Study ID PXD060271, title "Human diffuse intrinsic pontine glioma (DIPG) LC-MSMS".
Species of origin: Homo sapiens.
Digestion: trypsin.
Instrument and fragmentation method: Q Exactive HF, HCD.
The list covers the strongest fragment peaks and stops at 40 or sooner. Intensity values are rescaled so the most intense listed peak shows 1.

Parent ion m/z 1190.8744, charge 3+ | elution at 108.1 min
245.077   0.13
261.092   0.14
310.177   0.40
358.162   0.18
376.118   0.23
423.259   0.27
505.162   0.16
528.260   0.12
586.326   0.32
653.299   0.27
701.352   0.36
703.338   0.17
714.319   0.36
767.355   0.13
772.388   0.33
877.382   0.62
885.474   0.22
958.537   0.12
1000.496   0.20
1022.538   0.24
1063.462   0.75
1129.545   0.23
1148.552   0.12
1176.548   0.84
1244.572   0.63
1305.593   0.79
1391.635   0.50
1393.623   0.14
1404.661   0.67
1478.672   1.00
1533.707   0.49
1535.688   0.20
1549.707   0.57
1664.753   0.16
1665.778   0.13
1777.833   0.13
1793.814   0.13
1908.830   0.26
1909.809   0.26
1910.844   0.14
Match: HYNLGEYWIEVEMEDLASFDEDLADYLYK - very high
Theoretical neutral mass: 3569.5861 Da; Error: +4.3 ppm; From protein: DNA replication licensing factor MCM5 (MCM5, P33992); Protein's organism: Homo sapiens; Order taken from the database: H1-L4, G5-E6, Y28-K29
Explained peaks:
245.077: internal-ED
261.092: internal-EM
310.177: y2+
358.162: internal-EVE
376.118: internal-MED
423.259: y3+
505.162: internal-EMED
528.260: b4+
586.326: y4+
653.299: b10++
701.352: y5+
714.319: b6+
767.355: b12++
772.388: y6+
877.382: b7+
885.474: y7+
1000.496: y8+
1063.462: b8+
1129.545: y9+
1148.552: a9+
1176.548: b9+
1244.572: y10+
1305.593: b10+
1391.635: y11+
1404.661: b11+
1478.672: y12+
1533.707: b12+
1549.707: y13+
1664.753: b13+
1777.833: y15+
1908.830: b15+